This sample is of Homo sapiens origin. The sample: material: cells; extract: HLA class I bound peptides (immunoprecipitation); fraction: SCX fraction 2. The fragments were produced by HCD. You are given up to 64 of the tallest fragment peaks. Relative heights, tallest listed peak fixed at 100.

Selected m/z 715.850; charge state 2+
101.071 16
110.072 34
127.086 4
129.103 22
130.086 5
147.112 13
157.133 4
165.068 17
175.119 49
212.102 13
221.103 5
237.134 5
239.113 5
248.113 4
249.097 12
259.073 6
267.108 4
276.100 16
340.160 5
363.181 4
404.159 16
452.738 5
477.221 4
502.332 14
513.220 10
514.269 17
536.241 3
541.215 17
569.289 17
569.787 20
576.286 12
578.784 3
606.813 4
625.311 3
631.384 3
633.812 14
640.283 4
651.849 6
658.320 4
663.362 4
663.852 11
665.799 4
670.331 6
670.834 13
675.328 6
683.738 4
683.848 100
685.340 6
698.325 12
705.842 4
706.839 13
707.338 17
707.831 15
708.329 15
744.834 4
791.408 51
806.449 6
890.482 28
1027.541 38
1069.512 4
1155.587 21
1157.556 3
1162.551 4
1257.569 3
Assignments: 683.85 (parent-CH4SO^2+) | 791.41 (y6) | 175.12 (y1) | 1027.54 (y8) | 110.07 (imm H) | 890.48 (y7) | 1155.59 (y9) | 569.79 (y9-NH3^2+) | 707.34 (parent-NH3^2+) | 514.27 (y8^2+) | 569.29 (y9-H2O^2+) | 541.22 (b4) | 404.16 (b3) | 101.07 (imm Q) | 276.10 (b2) | 502.33 (y4) | 633.81 (y10-NH3^2+) | 706.84 (parent-H2O^2+) | 212.10 (b2-CH4SO) | 576.29 (b5-CH4SO) | 513.22 (a4) | 259.07 (b2-NH3) | 340.16 (b3-CH4SO) | 237.13 (int. HV) | 640.28 (b5) | 477.22 (b4-CH4SO) | 631.38 (y5)
Sequence: M[+15.9949]QQHVC[+57.0215]ETIIR
Est. probability: 0.99
Chemical formula: C58H99N19O19S2
Cleavages seen: 7 of 10
Precursor neutral mass: 1429.685 Da